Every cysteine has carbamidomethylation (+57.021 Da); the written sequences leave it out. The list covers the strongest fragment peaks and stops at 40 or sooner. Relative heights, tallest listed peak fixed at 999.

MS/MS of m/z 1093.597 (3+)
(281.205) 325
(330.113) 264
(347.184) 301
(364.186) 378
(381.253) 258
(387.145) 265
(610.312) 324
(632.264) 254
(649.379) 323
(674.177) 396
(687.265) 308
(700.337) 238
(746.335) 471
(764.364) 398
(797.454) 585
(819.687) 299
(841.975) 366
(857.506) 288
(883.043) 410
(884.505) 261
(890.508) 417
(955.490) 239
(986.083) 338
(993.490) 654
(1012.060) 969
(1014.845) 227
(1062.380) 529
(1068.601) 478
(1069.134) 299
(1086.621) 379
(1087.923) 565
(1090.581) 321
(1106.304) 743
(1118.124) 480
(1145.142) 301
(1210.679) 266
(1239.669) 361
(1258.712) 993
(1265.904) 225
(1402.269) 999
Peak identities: y16^2 = 797.45, y21^2 = 1012.06, y22^2 +I = 1068.60, y23^2 +V = 1118.12, y26^2 +PLA = 1258.71, b3 +YLS = 364.19, y24-NH3^2 = 1145.14, b7-NH3 = 746.34, b9-H2O = 955.49, b12-NH3 = 1239.67, precursor-NH3^3 = 1087.92
Candidate: YLSLDGNPLAVIGPGAFAGLGGLTHLSLASLQR
Certainty: possible, 60%
Measured neutral mass: 3277.769 Da

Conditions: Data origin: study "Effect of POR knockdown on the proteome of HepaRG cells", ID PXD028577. Biological source: Homo sapiens. The sample: strain: HepaRG; material: differentiated HepaRG cells; genotype: vector control. The peptides come from proteins digested with trypsin. What were the spectra measured on? 6550 iFunnel Q-TOF LC/MS.